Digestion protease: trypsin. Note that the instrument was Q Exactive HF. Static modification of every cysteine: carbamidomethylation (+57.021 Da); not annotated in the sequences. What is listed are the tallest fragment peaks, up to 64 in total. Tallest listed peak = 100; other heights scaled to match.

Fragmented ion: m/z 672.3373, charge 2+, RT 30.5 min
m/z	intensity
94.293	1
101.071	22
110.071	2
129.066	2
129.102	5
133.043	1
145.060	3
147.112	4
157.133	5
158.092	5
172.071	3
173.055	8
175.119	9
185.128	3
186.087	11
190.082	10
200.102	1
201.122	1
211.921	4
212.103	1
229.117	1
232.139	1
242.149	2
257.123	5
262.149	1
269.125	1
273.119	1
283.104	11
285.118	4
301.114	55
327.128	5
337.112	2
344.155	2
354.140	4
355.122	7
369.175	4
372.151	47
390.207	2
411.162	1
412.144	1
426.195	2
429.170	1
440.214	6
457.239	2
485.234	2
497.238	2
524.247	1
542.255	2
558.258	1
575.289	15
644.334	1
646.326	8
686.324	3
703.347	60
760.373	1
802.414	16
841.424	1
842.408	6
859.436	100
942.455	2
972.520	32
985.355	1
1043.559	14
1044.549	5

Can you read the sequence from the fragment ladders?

Neutral mass 1342.660 Da (precursor m/z 672.3373, 2+).

y series | from C-terminus | start H2O + H+ (19.018):
y1 175.119: +156.101 = R
y2 262.149: +87.030 = S
y3 390.207: +128.058 = Q
y5 575.289: +185.082 = a mass that would fit A + N, or G + Q
y6 646.326: +71.037 = A
y7 703.347: +57.021 = G
y8 802.414: +99.067 = V
y9 859.436: +57.022 = G
y10 972.520: +113.084 = L/I
y11 1043.559: +71.039 = A
Step from the last y ion to MH+: 300.11 = a mass that would fit H + Y, or N + W

In the b series, reading runs from the N-terminus and begins at a proton (1.007):
b2 173.055: +172.048 = a mass that would fit D + G
b3 301.114: +128.059 = Q
b4 372.151: +71.037 = A
b5 485.234: +113.083 = L/I
b6 542.255: +57.021 = G

What the steps support is [gap 172.048]QALGVGA[gap 185.082]QSR; they leave the rest open. I and L are not distinguished.

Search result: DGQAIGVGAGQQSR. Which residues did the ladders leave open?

Gap 172.048 -> DG (172.048)
Gap 185.082 -> GQ (185.080)
The peptide's calculated mass is 1342.659 Da.

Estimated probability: 0.99
Annotated peaks:
175.119 → y1 +R
262.149 → y2 +S
390.207 → y3 +Q
575.289 → y5 +GQ
646.326 → y6 +A
703.347 → y7 +G
802.414 → y8 +V
859.436 → y9 +G
972.520 → y10 +I
1043.559 → y11 +A
173.055 → b2 +DG
301.114 → b3 +Q
372.151 → b4 +A
485.234 → b5 +I
542.255 → b6 +G
158.092 → y1-NH3
558.258 → y5-NH3
686.324 → y7-NH3
841.424 → y9-H2O
842.408 → y9-NH3
283.104 → b3-H2O
354.140 → b4-H2O
355.122 → b4-NH3
524.247 → b6-H2O
145.060 → a2
273.119 → a3
344.155 → a4
457.239 → a5
129.066 → internal-GA
157.133 → internal-AI-CO
185.128 → internal-AI
186.087 → internal-GQ
200.102 → internal-QA
242.149 → internal-AIG
257.123 → internal-QQ
101.071 → Q immonium